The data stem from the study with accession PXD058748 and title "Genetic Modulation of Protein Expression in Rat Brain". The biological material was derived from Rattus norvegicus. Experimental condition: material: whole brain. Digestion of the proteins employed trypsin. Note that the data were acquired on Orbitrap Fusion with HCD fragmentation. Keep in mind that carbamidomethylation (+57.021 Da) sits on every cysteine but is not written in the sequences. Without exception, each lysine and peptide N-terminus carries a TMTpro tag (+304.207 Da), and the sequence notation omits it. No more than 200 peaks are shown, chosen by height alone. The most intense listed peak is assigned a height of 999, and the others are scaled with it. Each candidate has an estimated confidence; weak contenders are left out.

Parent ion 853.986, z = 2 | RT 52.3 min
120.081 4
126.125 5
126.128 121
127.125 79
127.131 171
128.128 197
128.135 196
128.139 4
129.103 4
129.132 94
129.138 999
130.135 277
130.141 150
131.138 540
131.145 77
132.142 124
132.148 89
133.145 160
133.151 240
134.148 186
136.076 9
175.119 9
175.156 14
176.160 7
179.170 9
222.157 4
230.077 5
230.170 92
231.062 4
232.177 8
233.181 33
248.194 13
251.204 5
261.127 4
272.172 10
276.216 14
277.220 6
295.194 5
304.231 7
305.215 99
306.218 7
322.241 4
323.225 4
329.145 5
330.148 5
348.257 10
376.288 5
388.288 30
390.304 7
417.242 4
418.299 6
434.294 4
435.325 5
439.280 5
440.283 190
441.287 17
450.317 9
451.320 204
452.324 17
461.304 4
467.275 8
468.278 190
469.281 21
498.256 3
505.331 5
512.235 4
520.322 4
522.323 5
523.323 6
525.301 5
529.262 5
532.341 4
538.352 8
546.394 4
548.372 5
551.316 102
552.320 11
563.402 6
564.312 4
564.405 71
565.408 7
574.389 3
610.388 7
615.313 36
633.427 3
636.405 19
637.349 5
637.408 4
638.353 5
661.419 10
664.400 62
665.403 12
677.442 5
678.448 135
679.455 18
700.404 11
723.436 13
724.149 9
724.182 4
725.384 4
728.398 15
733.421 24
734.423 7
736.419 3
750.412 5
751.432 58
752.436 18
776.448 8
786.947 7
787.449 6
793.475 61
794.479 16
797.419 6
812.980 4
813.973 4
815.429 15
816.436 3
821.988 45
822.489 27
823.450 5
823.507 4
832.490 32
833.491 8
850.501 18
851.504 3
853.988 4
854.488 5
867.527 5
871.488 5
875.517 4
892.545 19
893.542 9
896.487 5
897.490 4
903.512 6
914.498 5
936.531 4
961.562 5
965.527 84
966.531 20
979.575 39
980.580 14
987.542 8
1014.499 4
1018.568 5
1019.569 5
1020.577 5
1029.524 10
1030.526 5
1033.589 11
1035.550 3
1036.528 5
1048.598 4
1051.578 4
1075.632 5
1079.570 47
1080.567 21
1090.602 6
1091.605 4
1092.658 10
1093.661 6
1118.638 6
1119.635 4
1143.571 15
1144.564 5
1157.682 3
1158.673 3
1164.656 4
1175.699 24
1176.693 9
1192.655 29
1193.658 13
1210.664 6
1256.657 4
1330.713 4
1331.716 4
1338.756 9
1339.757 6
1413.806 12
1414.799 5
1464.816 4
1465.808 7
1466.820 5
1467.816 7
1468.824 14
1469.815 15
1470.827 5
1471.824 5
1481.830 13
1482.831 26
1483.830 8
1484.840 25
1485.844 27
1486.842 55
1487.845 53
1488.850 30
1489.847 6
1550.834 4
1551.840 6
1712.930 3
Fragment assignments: 451.320 is y1; 564.405 is y2; 678.448 is y3; 793.475 is y4; 892.545 is y5; 979.575 is y6; 1092.658 is y7; 468.278 is b1; 615.313 is b2; 728.398 is b3; 815.429 is b4; 914.498 is b5; 1029.524 is b6; 1143.571 is b7; 1256.657 is b8; 434.294 is y1-NH3; 546.394 is y2-H2O; 661.419 is y3-NH3; 776.448 is y4-NH3; 875.517 is y5-NH3; 961.562 is y6-H2O; 1075.632 is y7-NH3; 1175.699 is y8-CH4SO; 551.316 is b2-CH4SO; 664.400 is b3-CH4SO; 751.432 is b4-CH4SO; 797.419 is b4-H2O; 850.501 is b5-CH4SO; 896.487 is b5-H2O; 965.527 is b6-CH4SO; 1079.570 is b7-CH4SO; 1192.655 is b8-CH4SO; 440.283 is a1; 700.404 is a3; 821.988 is precursor-CH4SO^2+; 853.988 is precursor^2+; 230.077 is int DN; 261.127 is int M[+15.9949]L; 329.145 is int VDN; 136.076 is immonium Y; 305.215 is cleaved tag; 126.125 is reporter; 126.128 is reporter; 127.125 is reporter; 127.131 is reporter; 128.128 is reporter; 128.135 is reporter; 128.139 is reporter; 129.132 is reporter; 129.138 is reporter; 130.135 is reporter; 130.141 is reporter; 131.138 is reporter; 131.145 is reporter; 132.142 is reporter; 132.148 is reporter; 133.145 is reporter; 133.151 is reporter; 134.148 is reporter; 306.218 is cleaved tag iso1; 441.287 is a1 iso1; 452.324 is y1 iso1; 469.281 is b1 iso1; 552.320 is b2-CH4SO iso1; 565.408 is y2 iso1; 665.403 is b3-CH4SO iso1; 679.455 is y3 iso1; 752.436 is b4-CH4SO iso1; 794.479 is y4 iso1; 816.436 is b4 iso1; 822.489 is precursor-CH4SO^2+ iso1; 851.504 is b5-CH4SO iso1; 854.488 is precursor^2+ iso1; 893.542 is y5 iso1; 897.490 is b5-H2O iso1; 966.531 is b6-CH4SO iso1; 980.580 is y6 iso1; 1030.526 is b6 iso1; 1080.567 is b7-CH4SO iso1; 1093.661 is y7 iso1; 1176.693 is y8-CH4SO iso1; 1193.658 is b8-CH4SO iso1
Proposed peptide: YM[+15.9949]LSVDNLK
How sure: 0.99
Molecular formula: C64[13C]14H129N13[15N]4O22S
Theoretical neutral mass: 1705.9570 Da
Bonds covered: 8 of 8
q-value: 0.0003
Protein's organism: Rattus norvegicus
Order not fixed by the main ion series: none